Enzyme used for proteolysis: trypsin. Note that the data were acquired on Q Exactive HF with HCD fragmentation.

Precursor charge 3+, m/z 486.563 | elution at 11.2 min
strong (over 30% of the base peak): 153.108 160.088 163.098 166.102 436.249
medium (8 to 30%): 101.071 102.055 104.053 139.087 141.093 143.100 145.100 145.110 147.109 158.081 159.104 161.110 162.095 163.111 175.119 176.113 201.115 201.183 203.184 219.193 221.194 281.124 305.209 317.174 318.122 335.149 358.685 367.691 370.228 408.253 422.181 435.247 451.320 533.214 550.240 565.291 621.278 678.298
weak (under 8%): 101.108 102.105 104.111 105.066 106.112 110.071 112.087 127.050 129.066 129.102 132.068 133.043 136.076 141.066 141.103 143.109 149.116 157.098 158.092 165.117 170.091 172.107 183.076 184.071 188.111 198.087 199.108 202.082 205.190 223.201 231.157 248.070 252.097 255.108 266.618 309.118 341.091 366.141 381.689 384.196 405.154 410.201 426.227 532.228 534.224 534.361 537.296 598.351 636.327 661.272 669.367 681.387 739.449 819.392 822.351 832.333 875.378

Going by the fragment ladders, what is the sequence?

Neutral mass 1456.667 Da (precursor m/z 486.563, 3+).

y fragments, read from the C-terminus, starting with one water and one proton (19.018):
y1 175.119: +156.101 = R
y2 335.149: +160.030 = C(+57.02)
y3 422.181: +87.032 = S
y4 550.240: +128.059 = Q
y5 621.278: +71.038 = A
y6 678.298: +57.020 = G
y8 822.351: +144.053 = a mass that would fit G + S
MH+ minus the last y ion: 635.32 = residues left unassigned

b series | from N-terminus | start H+ (1.007):
b1 436.249: +435.242 = M with the terminal +304.21
b2 565.291: +129.042 = E
b3 636.327: +71.036 = A

From these steps alone: (itraq8)-MEA(144.053 Da)GAQSC(cam)R.

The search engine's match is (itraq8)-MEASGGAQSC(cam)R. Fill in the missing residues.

The gap of 144.053 is SG, calculated 144.053.
Its calculated mass is 1456.671 Da, and the precursor gives 1456.667.

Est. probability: 0.99
Fragment annotation:
* 101.071 = Imm-Q
* 102.055 = Imm-E
* 104.053 = Imm-M
* 112.087 = Imm-R-17
* 133.043 = Imm-C(cam)
* 158.092 = y1-17
* 175.119 = y1
* 184.071 = int(SGG-18)
* 202.082 = int(SGG)
* 266.618 = y4-18(2+)
* 318.122 = y2-17
* 335.149 = y2
* 405.154 = y3-17
* 408.253 = a1
* 422.181 = y3
* 436.249 = b1
* 532.228 = y4-18
* 533.214 = y4-17
* 537.296 = a2
* 550.240 = y4
* 565.291 = b2
* 621.278 = y5
* 636.327 = b3
* 661.272 = y6-17
* 678.298 = y6
* 819.392 = b6-18
* 822.351 = y8
* 875.378 = y9-18